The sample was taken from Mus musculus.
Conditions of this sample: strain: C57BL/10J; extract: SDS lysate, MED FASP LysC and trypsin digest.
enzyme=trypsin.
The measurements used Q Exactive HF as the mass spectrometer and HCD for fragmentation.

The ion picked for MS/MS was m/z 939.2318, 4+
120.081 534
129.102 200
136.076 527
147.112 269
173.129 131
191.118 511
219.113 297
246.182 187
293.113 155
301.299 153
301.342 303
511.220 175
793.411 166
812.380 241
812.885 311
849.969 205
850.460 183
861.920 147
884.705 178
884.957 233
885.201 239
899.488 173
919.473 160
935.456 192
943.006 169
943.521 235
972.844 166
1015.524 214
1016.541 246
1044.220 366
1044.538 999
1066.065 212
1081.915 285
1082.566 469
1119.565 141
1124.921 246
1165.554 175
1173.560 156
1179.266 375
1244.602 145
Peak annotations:
| m/z | ion |
|---|---|
| 147.112 | y1+ +K |
| 246.182 | y2+ +V |
| 919.473 | y9+ |
| 793.411 | y15++ |
| 849.969 | y16++ +I |
| 899.488 | y17++ +V |
| 943.006 | y18++ +S |
| 1016.541 | y19++ +F |
| 1066.065 | y20++ +V |
| 1044.220 | y29+++ |
| 1081.915 | y30+++ +L |
| 1124.921 | y31+++ +E |
| 1179.266 | y32+++ +Y |
| 884.705 | y32++++ |
| 219.113 | b2+ +AF |
| 511.220 | b4+ +YE |
| 812.380 | b14++ |
| 861.920 | b15++ +V |
| 935.456 | b16++ +F |
| 129.102 | y1-H2O+ |
| 191.118 | a2+ |
| 293.113 | internal YE |
| 120.081 | immonium F |
| 136.076 | immonium Y |
| 812.885 | b14++ iso1 |
| 884.957 | y32++++ iso1 |
| 885.201 | y32++++ iso2 |
Proposed peptide: AFYELSQTHRAFGDVFSVIGVREPQPAASEAFVK, probability 90%
Chemical formula: C172H257N45O50
Monoisotopic mass: 3752.8951 Da
Mass error: +0.8 ppm
Share of listed intensity explained: 67%
Bond coverage: 13 of 33